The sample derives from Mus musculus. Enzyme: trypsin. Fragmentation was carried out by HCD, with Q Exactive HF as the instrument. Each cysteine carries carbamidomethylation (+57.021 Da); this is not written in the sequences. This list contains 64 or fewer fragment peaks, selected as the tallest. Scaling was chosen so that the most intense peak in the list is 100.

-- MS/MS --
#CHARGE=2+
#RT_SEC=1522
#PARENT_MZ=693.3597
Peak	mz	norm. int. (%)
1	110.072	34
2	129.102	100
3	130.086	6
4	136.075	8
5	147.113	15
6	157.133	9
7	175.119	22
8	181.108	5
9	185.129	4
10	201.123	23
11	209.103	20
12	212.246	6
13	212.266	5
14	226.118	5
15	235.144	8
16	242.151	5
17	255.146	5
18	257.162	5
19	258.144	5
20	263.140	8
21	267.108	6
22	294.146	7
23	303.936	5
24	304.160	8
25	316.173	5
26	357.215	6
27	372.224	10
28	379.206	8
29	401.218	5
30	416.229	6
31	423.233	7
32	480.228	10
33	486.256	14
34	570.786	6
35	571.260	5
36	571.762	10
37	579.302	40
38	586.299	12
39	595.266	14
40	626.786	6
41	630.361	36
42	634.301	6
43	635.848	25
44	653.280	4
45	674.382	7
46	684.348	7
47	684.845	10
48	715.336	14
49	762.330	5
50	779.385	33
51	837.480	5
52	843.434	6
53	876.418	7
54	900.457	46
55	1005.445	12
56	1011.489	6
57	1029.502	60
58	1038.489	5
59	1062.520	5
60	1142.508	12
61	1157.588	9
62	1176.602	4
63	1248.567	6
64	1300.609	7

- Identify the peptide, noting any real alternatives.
  DLKEGKEYTFR
Match probability: 99%
Other contenders: none

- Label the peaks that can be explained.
  imm Y 136.075, y1 175.119, a2 201.123, b5-H2O++ 263.140, b3 357.215, y3 423.233, b4 486.256, y9-NH3++ 570.786, y9++ 579.302, y4 586.299, y10++ 635.848, precursor-H2O++ 684.348, precursor-NH3++ 684.845, y5 715.336, y6 843.434, y7 900.457, y8-H2O 1011.489, y8 1029.502, y9 1157.588

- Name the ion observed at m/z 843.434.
  The peak at m/z 843.434 comes from y6, that is, the last 6 residues (KEYTFR), charge 1+.